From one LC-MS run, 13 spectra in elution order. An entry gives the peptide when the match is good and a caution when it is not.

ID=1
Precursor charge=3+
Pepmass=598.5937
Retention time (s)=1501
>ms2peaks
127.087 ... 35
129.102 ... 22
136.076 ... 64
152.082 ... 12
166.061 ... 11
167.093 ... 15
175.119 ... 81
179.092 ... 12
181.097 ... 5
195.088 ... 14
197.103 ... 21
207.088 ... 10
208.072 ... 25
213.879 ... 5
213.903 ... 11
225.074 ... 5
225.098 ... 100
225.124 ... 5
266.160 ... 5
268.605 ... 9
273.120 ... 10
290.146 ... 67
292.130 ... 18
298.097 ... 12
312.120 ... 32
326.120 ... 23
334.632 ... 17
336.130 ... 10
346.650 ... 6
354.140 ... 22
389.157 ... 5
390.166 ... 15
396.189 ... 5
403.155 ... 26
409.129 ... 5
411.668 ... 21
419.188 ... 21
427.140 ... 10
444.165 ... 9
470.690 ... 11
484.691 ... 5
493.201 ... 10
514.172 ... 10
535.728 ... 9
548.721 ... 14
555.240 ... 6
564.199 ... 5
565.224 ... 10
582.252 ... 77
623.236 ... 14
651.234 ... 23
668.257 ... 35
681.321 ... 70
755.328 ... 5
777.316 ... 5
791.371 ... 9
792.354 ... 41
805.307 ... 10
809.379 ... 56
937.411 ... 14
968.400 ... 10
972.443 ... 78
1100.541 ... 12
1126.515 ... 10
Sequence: SHEC(+57.02)HK(+43.01)YQVYEDR - high, 90%
Assignments:
m/z 175.119: y1
m/z 290.146: y2
m/z 419.188: y3
m/z 582.252: y4
m/z 681.321: y5
m/z 809.379: y6
m/z 972.443: y7
m/z 225.098: b2
m/z 354.140: b3
m/z 514.172: b4
m/z 651.234: b5
m/z 326.120: b5^2
m/z 411.668: b6^2
m/z 493.201: b7^2
m/z 273.120: y2-NH3
m/z 565.224: y4-NH3
m/z 791.371: y6-H2O
m/z 792.354: y6-NH3
m/z 396.189: y6-H2O^2
m/z 1126.515: y8-NH3
m/z 207.088: b2-H2O
m/z 336.130: b3-H2O
m/z 805.307: b6-NH3
m/z 403.155: b6-NH3^2
m/z 484.691: b7-NH3^2
m/z 548.721: b8-NH3^2
m/z 197.103: a2
m/z 623.236: a5
m/z 292.130: internal YQ
m/z 298.097: internal C(+57.02)H
m/z 409.129: internal HEC(+57.02)-H2O
m/z 427.140: internal HEC(+57.02)
m/z 564.199: internal HEC(+57.02)H
m/z 136.076: imm(Y)

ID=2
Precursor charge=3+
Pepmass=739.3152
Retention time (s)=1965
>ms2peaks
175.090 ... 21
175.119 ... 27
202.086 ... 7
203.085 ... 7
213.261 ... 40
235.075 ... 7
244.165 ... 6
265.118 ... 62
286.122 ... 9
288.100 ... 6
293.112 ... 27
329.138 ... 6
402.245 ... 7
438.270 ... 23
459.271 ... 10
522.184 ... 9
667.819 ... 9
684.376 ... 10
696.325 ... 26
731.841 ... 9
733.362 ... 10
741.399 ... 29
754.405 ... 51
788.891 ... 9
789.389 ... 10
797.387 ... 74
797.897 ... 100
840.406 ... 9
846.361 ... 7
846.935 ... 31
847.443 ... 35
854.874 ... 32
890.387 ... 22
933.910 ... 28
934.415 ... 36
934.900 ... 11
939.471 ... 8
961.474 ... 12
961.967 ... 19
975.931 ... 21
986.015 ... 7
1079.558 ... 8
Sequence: not identified

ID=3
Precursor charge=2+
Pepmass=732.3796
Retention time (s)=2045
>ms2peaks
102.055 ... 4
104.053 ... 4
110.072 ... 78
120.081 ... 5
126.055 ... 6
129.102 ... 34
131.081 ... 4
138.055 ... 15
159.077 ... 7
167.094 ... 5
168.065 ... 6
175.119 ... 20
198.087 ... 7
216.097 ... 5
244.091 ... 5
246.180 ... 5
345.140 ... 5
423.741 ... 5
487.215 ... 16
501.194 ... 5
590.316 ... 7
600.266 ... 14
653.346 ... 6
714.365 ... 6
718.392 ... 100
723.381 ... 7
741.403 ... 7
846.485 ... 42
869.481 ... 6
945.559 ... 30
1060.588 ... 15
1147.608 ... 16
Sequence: none found

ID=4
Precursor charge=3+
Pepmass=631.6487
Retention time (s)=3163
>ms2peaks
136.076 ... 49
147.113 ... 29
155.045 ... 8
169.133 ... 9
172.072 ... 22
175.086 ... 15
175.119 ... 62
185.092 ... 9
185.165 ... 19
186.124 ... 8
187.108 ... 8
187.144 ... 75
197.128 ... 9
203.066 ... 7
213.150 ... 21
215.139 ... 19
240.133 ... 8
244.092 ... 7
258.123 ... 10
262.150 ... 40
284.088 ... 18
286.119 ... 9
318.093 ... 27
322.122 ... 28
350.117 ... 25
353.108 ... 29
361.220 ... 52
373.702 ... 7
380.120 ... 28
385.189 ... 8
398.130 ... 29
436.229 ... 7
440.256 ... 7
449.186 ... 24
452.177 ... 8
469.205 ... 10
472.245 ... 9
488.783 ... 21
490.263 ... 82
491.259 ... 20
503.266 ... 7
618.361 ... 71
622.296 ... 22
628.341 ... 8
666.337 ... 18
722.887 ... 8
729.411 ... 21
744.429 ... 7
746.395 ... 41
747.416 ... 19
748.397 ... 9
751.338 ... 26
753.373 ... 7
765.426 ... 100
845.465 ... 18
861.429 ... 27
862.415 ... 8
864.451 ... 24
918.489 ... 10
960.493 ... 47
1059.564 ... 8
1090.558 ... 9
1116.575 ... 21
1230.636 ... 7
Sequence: MW(+31.99)VLTNGVVDSRPC(+57.02)VK - low, 50%; else M(+31.99)WVLTNGVVDSRPC(+57.02)VK - low, 40%
Localization is not certain.
Assignments under the best match:
m/z 147.113: y1
m/z 503.266: y4
m/z 746.395: y6
m/z 373.702: y6^2
m/z 861.429: y7
m/z 960.493: y8
m/z 1059.564: y9
m/z 1116.575: y10
m/z 1230.636: y11
m/z 666.337: y12^2
m/z 722.887: y13^2
m/z 350.117: b2
m/z 449.186: b3
m/z 472.245: y8-NH3^2
m/z 322.122: a2

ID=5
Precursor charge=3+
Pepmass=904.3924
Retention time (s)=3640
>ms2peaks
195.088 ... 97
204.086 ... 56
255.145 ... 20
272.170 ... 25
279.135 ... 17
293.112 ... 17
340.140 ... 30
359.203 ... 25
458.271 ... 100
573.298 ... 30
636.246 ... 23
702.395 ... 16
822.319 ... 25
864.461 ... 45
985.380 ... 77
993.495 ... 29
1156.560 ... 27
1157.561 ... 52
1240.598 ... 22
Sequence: HGYYDWYYEQM(+15.99)YEYKDVSPR at M+3 - very high, 98%
Assignments:
m/z 272.170: y2
m/z 359.203: y3
m/z 458.271: y4
m/z 573.298: y5
m/z 864.461: y7
m/z 993.495: y8
m/z 1156.560: y9
m/z 195.088: b2
m/z 636.246: b5
m/z 822.319: b6
m/z 985.380: b7
m/z 255.145: y2-NH3
m/z 340.140: b3-H2O
m/z 293.112: internal YE
m/z 1157.561: y9 M+1

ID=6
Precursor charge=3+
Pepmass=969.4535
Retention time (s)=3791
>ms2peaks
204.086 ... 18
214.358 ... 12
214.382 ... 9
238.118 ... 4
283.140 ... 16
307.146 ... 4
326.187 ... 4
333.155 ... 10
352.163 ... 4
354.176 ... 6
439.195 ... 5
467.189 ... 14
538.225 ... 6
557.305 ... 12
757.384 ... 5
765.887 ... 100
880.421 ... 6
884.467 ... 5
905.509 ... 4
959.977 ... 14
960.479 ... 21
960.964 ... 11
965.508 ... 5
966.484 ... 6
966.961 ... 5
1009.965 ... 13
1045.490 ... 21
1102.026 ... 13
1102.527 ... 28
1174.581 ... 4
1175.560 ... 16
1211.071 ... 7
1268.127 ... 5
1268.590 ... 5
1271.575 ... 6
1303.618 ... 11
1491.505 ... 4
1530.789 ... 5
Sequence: GGSPANAFLASGDNDPYGSLESPSQPGRR at M+2 - low, 60%; else GGSPAN(+0.98)AFLASGDNDPYGSLESPSQPGRR at M+1 - very low, 30%
Either deamidation, or the instrument picked a heavier isotope.
Assignments under the best match:
m/z 884.467: y8
m/z 1530.789: y14
m/z 765.887: y14^2
m/z 880.421: y16^2
m/z 1009.965: y19^2
m/z 1045.490: y20^2
m/z 1102.026: y21^2
m/z 1175.560: y22^2
m/z 1211.071: y23^2
m/z 1303.618: y25^2
m/z 757.384: y14-NH3^2
m/z 352.163: b5-H2O
m/z 467.189: b6-NH3
m/z 538.225: b7-NH3
m/z 283.140: internal PAN
m/z 333.155: internal NAF
m/z 354.176: internal PANA
m/z 1102.527: y21^2 M+1

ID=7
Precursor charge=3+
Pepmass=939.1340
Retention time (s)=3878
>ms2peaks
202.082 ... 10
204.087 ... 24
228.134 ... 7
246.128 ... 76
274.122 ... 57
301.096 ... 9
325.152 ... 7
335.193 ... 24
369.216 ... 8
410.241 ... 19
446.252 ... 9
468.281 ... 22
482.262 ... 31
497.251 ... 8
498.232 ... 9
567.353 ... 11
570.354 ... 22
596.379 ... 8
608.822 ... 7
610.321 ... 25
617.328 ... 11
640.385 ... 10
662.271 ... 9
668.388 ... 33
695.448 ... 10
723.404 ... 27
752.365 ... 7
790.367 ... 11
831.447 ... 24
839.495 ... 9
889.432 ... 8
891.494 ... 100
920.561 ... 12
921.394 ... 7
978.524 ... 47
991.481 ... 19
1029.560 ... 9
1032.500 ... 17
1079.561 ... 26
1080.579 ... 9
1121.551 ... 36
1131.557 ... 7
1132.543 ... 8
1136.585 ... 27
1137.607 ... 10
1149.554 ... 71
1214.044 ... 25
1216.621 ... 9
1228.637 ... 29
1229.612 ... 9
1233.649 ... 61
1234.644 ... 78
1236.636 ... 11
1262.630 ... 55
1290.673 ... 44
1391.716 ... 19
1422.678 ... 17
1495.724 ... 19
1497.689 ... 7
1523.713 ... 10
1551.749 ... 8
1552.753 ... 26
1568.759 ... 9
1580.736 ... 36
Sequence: GRLN(+0.98)KVYC(+57.02)SAIC(+57.02)TGPGTSPALQFSTK at M+1 - moderate, 65%; else GRLNKVYC(+57.02)SAIC(+57.02)TGPGTSPALQFSTK at M+2 - very low, 25%
Either deamidation, or the instrument picked a heavier isotope.
Assignments under the best match:
m/z 335.193: y3
m/z 482.262: y4
m/z 610.321: y5
m/z 723.404: y6
m/z 891.494: y8
m/z 446.252: y8^2
m/z 978.524: y9
m/z 1136.585: y11
m/z 1233.649: y12
m/z 617.328: y12^2
m/z 1290.673: y13
m/z 1391.716: y14
m/z 1551.749: y15
m/z 1216.621: y12-NH3
m/z 369.216: internal SPAL
m/z 410.241: internal PALQ
m/z 1234.644: y12 M+1
m/z 1552.753: y15 M+1

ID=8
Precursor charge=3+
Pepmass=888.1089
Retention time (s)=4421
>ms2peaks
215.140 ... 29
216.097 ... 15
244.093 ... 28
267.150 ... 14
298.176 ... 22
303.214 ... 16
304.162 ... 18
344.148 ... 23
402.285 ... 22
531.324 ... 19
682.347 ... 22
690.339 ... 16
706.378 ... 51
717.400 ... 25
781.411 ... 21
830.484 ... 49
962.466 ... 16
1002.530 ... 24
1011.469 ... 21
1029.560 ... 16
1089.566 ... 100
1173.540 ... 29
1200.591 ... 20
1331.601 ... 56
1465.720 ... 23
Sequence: GAQDYGLSKEFTFQSGDLWEVRK at M+1 - high, 90%
Assignments:
m/z 303.214: y2
m/z 402.285: y3
m/z 531.324: y4
m/z 717.400: y5
m/z 830.484: y6
m/z 1002.530: y8
m/z 1089.566: y9
m/z 1465.720: y12
m/z 1200.591: y10-NH3
m/z 216.097: internal QS
m/z 244.093: internal QD

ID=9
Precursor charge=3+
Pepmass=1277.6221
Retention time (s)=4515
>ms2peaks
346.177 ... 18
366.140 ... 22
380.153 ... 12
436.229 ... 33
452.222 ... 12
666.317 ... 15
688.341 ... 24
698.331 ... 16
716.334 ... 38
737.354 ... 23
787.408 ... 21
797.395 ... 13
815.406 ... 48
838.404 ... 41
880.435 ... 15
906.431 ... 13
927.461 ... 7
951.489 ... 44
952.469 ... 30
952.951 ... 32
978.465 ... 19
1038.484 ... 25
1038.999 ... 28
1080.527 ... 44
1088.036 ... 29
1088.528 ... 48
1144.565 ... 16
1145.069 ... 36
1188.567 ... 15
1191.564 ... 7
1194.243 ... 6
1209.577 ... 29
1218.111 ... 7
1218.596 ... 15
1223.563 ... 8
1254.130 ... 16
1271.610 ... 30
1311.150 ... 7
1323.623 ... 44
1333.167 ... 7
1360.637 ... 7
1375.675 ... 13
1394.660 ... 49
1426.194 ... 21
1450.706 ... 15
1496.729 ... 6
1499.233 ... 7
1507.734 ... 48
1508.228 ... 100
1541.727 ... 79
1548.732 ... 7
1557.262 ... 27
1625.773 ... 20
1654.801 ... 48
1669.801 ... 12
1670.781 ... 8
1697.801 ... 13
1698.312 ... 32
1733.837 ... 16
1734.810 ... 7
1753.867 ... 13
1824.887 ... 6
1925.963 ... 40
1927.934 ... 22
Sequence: YSIAGSHVYTSGARPSGPDTAVIFANEELTATEFGGR at M+2 - very high, 99%
Assignments:
m/z 436.229: y4
m/z 666.317: y6
m/z 737.354: y7
m/z 838.404: y8
m/z 951.489: y9
m/z 1080.527: y10
m/z 1209.577: y11
m/z 1323.623: y12
m/z 1394.660: y13
m/z 1541.727: y14
m/z 1654.801: y15
m/z 1753.867: y16
m/z 1824.887: y17
m/z 1925.963: y18
m/z 1375.675: y27^2
m/z 1426.194: y28^2
m/z 1507.734: y29^2
m/z 1557.262: y30^2
m/z 1625.773: y31^2
m/z 1697.801: y33^2
m/z 716.334: b7
m/z 815.406: b8
m/z 978.465: b9
m/z 1223.563: b12
m/z 1450.706: b14
m/z 1038.484: b21^2
m/z 1088.036: b22^2
m/z 1144.565: b23^2
m/z 1218.111: b24^2
m/z 1191.564: y11-H2O
m/z 1499.233: y29-NH3^2
m/z 1548.732: y30-NH3^2
m/z 346.177: b3-H2O
m/z 698.331: b7-H2O
m/z 797.395: b8-H2O
m/z 688.341: a7
m/z 787.408: a8
m/z 1145.069: b23^2 M+1
m/z 1508.228: y29^2 M+1
m/z 1698.312: y33^2 M+1

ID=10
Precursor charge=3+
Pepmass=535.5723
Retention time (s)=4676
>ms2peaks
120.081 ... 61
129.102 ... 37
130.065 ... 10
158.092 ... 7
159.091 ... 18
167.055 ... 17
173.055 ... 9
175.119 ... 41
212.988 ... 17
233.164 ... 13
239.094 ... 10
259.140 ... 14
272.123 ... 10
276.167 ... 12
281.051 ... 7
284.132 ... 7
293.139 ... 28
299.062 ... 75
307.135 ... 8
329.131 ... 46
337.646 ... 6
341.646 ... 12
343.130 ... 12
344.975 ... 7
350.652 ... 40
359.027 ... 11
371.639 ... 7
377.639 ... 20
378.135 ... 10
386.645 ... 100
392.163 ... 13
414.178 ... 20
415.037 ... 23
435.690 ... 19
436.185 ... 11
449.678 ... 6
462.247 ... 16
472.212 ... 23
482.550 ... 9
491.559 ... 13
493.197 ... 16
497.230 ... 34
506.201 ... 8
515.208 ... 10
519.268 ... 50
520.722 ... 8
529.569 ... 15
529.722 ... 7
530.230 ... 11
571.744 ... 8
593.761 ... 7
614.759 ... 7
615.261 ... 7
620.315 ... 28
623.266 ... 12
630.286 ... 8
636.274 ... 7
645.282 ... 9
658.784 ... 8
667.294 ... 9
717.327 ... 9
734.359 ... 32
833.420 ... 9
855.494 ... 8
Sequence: DGVFLSDVNTGWTR with a calcium ion in place of two protons (+37.947 Da); the site is not settled - high, 90%
Assignments:
m/z 175.119: y1
m/z 276.167: y2
m/z 462.247: y3
m/z 519.268: y4
m/z 620.315: y5
m/z 734.359: y6
m/z 833.420: y7
m/z 593.761: y10^2
m/z 667.294: y11^2
m/z 497.230: y13^3
m/z 173.055: b2
m/z 272.123: b3
m/z 158.092: y1-NH3
m/z 259.140: y2-NH3
m/z 717.327: y6-NH3
m/z 658.784: y11-NH3^2
m/z 529.569: prec-H2O^3
m/z 120.081: imm(F)
m/z 159.091: imm(W)

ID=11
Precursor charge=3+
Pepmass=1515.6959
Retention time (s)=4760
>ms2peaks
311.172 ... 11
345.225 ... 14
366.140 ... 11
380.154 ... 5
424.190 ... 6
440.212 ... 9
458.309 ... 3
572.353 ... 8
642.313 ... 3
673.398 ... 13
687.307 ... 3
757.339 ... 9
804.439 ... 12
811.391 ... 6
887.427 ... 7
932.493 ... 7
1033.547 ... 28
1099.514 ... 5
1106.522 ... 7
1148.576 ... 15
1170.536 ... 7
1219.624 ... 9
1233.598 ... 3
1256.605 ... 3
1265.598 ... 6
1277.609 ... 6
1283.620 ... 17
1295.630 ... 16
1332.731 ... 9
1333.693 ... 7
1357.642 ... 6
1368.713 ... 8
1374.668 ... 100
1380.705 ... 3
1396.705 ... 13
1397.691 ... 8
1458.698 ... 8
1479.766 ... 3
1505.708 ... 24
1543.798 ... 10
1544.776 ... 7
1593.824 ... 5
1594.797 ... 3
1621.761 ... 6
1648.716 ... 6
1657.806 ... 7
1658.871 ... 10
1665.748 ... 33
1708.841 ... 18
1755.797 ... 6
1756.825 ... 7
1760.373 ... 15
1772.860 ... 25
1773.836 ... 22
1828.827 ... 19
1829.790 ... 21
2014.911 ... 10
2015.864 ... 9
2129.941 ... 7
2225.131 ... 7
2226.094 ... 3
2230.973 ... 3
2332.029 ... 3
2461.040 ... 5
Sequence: M(+15.99)YLLHHSGSQILFNDPNVETTDWYC(+57.02)MPEDTQMTNIIGR at M+2 - high, 90%
Assignments:
m/z 345.225: y3
m/z 458.309: y4
m/z 572.353: y5
m/z 673.398: y6
m/z 804.439: y7
m/z 932.493: y8
m/z 1033.547: y9
m/z 1148.576: y10
m/z 1277.609: y11
m/z 1374.668: y12
m/z 1505.708: y13
m/z 1665.748: y14
m/z 1828.827: y15
m/z 2014.911: y16
m/z 2230.973: y18
m/z 2332.029: y19
m/z 2461.040: y20
m/z 424.190: b3
m/z 811.391: b6
m/z 1170.536: b10
m/z 1283.620: b11
m/z 642.313: b11^2
m/z 1396.705: b12
m/z 1657.806: b14
m/z 1772.860: b15
m/z 1106.522: b19^2
m/z 1357.642: y12-NH3
m/z 1648.716: y14-NH3
m/z 1219.624: b11-CH4SO
m/z 1265.598: b11-H2O
m/z 1479.766: b13-CH4SO
m/z 1593.824: b14-CH4SO
m/z 1708.841: b15-CH4SO
m/z 1755.797: b15-NH3
m/z 1368.713: a12
m/z 311.172: internal PNV
m/z 440.212: internal PNVE

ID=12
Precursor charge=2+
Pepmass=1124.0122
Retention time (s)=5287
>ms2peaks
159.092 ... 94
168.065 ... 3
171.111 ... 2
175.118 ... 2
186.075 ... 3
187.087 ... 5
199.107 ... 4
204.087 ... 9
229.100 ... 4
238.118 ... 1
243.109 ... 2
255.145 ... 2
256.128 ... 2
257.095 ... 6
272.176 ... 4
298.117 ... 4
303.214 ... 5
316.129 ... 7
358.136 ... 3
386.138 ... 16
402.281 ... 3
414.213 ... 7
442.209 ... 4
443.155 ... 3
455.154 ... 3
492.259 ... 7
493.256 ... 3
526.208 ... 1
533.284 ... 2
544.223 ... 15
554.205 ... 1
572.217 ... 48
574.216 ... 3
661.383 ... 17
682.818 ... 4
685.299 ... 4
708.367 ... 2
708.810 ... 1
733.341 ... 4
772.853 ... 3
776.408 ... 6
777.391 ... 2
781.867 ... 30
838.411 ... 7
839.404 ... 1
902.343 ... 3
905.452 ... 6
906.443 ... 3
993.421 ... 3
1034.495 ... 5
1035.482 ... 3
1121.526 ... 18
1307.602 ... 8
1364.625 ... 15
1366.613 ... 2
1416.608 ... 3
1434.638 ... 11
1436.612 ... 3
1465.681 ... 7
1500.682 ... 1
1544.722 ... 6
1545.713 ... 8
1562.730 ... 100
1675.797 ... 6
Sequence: C(+39.99)LEWLPTGWSEEDC(+57.02)VVRK - moderate, 75%; else anything else - very low, 25%
Assignments:
m/z 303.214: y2
m/z 402.281: y3
m/z 661.383: y5
m/z 776.408: y6
m/z 905.452: y7
m/z 1034.495: y8
m/z 1121.526: y9
m/z 1307.602: y10
m/z 1364.625: y11
m/z 682.818: y11^2
m/z 1465.681: y12
m/z 733.341: y12^2
m/z 1562.730: y13
m/z 781.867: y13^2
m/z 1675.797: y14
m/z 838.411: y14^2
m/z 257.095: b2
m/z 386.138: b3
m/z 572.217: b4
m/z 685.299: b5
m/z 1544.722: y13-H2O
m/z 1545.713: y13-NH3
m/z 554.205: b4-H2O
m/z 229.100: a2
m/z 544.223: a4
m/z 171.111: internal PT-CO
m/z 199.107: internal PT
m/z 238.118: internal PTG-H2O
m/z 256.128: internal PTG
m/z 298.117: internal EW-H2O
m/z 316.129: internal EW
m/z 442.209: internal PTGW
m/z 159.092: imm(W)

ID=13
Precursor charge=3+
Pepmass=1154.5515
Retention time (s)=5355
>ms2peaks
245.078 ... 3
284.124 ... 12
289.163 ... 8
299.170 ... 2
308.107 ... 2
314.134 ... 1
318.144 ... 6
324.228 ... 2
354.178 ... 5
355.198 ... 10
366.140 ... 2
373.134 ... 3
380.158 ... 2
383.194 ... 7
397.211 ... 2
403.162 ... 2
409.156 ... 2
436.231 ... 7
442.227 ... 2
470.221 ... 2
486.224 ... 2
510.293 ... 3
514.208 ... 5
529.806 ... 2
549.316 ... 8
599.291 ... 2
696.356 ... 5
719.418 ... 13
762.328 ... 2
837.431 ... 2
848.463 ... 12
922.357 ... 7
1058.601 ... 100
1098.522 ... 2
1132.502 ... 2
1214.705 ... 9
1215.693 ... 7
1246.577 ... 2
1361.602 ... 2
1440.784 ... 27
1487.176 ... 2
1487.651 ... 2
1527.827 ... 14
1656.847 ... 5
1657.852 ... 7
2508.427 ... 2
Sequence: FC(+57.02)TPAGQC(+57.02)PIIDEQWESPEGVPIEGIIFGGR at M+2 - very high, 98%
Assignments:
m/z 289.163: y3
m/z 436.231: y4
m/z 549.316: y5
m/z 719.418: y7
m/z 848.463: y8
m/z 1058.601: y10
m/z 529.806: y10^2
m/z 1214.705: y12
m/z 1440.784: y14
m/z 1527.827: y15
m/z 1656.847: y16
m/z 308.107: b2
m/z 409.156: b3
m/z 762.328: b7
m/z 922.357: b8
m/z 1132.502: b10
m/z 245.078: internal DE
m/z 284.124: internal PEG
m/z 314.134: internal ESP
m/z 324.228: internal PII
m/z 354.178: internal PAGQ
m/z 373.134: internal DEQ
m/z 383.194: internal PEGV
m/z 397.211: internal PIEG
m/z 403.162: internal WES
m/z 486.224: internal IDEQ
m/z 510.293: internal PIEGI
m/z 514.208: internal PAGQC(+57.02)
m/z 696.356: internal PIIDEQ
m/z 1657.852: y16 M+1

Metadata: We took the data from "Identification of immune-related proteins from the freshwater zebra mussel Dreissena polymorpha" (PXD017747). This sample is of Dreissena polymorpha origin. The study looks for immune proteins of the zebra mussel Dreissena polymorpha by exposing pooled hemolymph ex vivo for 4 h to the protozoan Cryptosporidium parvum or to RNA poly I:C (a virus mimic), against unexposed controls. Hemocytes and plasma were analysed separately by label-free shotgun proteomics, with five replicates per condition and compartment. The digesting enzyme was trypsin. MS used: Q Exactive HF.